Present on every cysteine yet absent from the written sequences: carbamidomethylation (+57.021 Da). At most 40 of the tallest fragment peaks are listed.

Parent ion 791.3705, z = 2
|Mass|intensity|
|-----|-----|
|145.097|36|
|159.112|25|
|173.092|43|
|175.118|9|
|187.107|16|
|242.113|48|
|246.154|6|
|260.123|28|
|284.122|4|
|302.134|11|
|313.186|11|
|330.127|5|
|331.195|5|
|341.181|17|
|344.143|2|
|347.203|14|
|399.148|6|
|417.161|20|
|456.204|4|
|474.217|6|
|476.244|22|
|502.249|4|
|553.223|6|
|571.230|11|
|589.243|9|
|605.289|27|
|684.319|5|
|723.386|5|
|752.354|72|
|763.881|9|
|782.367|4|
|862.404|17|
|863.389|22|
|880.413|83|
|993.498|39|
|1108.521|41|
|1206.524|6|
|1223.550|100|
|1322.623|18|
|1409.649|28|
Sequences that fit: {"TASVDDIQFEETAR": "high"}
Mods: none
Elemental formula: C66H104N18O27
Calculated mass: 1580.7318 Da
Explained intensity: 95%
Protein's organism: Homo sapiens
Precursor neutral mass: 1580.726 Da
Residues the ladder does not order: T1-A2
Fragment assignments: a2 145.097, int. SV-28 159.112, b2 173.092, y1 175.118, int. SV 187.107, b3-18 242.113, y2 246.154, b3 260.123, int. SVD-18 284.122, int. SVD 302.134, int. VDD 330.127, b4-18 341.181, int. DDI 344.143, y3 347.203, int. SVDD 417.161, b5-18 456.204, b5 474.217, y4 476.244, b6-18 571.230, b6 589.243, y5 605.289, b7-18 684.319, y6 752.354, precursor-18(2+) 782.367, y7-18 862.404, y7-17 863.389, y7 880.413, y8 993.498, y9 1108.521, y10-17 1206.524, y10 1223.550, y11 1322.623, y12 1409.649

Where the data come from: The analysed material came from Homo sapiens. The method of fragmentation was HCD.